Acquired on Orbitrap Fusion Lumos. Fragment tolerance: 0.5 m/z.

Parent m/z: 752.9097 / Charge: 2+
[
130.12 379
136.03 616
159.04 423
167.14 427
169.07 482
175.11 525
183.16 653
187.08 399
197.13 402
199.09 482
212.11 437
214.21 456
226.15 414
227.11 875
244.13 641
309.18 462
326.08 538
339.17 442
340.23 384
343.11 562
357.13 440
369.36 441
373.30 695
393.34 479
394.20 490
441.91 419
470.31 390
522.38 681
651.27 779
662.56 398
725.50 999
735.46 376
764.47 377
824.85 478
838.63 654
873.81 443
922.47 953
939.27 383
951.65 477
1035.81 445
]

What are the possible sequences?
VNELLLGILS(+79.97)PTR
Chance of being right: 98%
Other contenders: none found

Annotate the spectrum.
725.50 -> y7-H3PO4 | 373.30 -> y3 | 838.63 -> y8-H3PO4 | 343.11 -> b3 | 175.11 -> y1 | 951.65 -> y9-H3PO4 | 214.21 -> b2 | 197.13 -> b2-NH3

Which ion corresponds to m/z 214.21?
Assignment for m/z 214.21: b2, i.e. the first 2 residues (VN), charge 1+.

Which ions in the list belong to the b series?
b2 and b3.

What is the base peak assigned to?
The peak at m/z 725.50 is y7-H3PO4: the last 7 residues (GILSPTR), charge 1+ after loss of phosphoric acid.

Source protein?
Protein zer-1 homolog (Zer1, Q80ZJ6), residues 491 to 503.